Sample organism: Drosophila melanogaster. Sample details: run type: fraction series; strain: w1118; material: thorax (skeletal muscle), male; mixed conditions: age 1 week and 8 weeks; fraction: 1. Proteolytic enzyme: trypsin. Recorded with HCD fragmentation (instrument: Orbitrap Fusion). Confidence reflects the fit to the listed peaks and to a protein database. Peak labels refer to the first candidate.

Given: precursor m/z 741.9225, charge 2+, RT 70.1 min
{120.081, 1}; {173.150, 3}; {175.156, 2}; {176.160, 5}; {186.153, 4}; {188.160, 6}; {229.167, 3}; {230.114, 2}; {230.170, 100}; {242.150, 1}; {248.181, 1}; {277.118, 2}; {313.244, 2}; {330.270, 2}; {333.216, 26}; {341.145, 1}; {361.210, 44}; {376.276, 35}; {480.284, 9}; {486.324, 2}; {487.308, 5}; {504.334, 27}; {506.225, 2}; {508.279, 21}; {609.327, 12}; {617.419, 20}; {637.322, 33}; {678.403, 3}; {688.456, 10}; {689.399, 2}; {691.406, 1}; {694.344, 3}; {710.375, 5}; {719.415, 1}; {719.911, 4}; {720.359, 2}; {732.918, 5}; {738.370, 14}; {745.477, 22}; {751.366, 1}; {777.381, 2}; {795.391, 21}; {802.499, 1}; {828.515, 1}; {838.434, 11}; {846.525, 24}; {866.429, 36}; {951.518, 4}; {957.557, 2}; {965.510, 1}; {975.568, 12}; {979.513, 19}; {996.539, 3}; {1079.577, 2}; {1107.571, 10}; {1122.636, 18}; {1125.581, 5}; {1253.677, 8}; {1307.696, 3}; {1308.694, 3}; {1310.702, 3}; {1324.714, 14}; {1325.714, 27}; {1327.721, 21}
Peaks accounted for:
* 376.28 = y1 +K(+229.16)
* 504.33 = y2 +Q
* 617.42 = y3 +L
* 688.46 = y4 +A
* 745.48 = y5 +G
* 846.53 = y6 +T
* 975.57 = y7 +E
* 1122.64 = y8 +F
* 361.21 = b1 +(+229.16)-M
* 508.28 = b2 +F
* 637.32 = b3 +E
* 738.37 = b4 +T
* 795.39 = b5 +G
* 866.43 = b6 +A
* 979.51 = b7 +L
* 1107.57 = b8 +Q
* 486.32 = y2-H2O
* 487.31 = y2-NH3
* 828.52 = y6-H2O
* 957.56 = y7-H2O
* 720.36 = b4-H2O
* 777.38 = b5-H2O
* 333.22 = a1
* 480.28 = a2
* 609.33 = a3
* 710.38 = a4
* 838.43 = a6
* 951.52 = a7
* 1079.58 = a8
* 732.92 = prec-H2O(2+)
* 230.11 = internal TGA
* 242.15 = internal LQ
* 277.12 = internal FE
* 120.08 = imm. F
* 230.17 = intact tag
Peptide call: (+229.16)-MFETGALQK(+229.16) (prob. 99%)
Explained intensity: 81%
Backbone bonds with an ion: 8 of 8
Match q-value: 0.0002
Organism: Drosophila melanogaster
Order taken from the database: none